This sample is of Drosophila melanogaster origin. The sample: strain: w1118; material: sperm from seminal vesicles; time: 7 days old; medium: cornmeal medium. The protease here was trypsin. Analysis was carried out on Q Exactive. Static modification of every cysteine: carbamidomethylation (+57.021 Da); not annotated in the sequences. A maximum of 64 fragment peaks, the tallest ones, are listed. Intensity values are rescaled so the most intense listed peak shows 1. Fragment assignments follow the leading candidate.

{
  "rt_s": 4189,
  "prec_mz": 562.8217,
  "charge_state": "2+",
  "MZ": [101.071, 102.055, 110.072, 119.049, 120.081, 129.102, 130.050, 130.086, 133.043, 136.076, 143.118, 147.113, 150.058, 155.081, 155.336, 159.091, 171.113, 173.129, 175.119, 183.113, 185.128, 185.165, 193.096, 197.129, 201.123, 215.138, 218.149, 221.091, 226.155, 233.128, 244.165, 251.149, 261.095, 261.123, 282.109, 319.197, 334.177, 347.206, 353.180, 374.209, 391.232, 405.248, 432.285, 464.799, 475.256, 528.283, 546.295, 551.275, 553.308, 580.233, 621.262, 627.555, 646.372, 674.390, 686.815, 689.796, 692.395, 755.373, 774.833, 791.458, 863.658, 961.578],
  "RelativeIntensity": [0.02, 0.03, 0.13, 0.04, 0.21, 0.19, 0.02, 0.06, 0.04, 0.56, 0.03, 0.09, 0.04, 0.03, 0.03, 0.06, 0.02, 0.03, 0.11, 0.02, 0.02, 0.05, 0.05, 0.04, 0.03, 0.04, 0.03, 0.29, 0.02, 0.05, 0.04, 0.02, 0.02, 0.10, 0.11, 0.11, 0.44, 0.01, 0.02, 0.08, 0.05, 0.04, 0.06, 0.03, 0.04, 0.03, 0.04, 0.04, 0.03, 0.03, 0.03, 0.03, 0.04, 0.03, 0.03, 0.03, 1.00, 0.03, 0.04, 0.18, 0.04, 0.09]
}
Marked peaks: 147.113 is y1, 218.149 is y2, 319.197 is y3, 432.285 is y4, 692.395 is y6, 791.458 is y7, 961.578 is y9, 221.091 is b2, 334.177 is b3, 129.102 is y1-H2O, 130.086 is y1-NH3, 201.123 is y2-NH3, 674.390 is y6-H2O, 193.096 is a2, 143.118 is internal GL-CO, 171.113 is internal GL, 197.129 is internal VP, 215.138 is internal LT, 233.128 is internal PY-CO, 261.123 is internal PY, 374.209 is internal PYL, 475.256 is internal PYLT, 546.295 is internal PYLTA, 136.076 is imm. Y
Best match: YGLVPYLTAK (very strong, 99%)
Mods: none | Molecular formula: C55H85N11O14 | Calculated mass: 1123.6277 Da | Precursor mass error: +1.0 ppm | Share of listed intensity explained: 69% | Cleavages seen: 8 of 9 | Observed mass: 1123.629 Da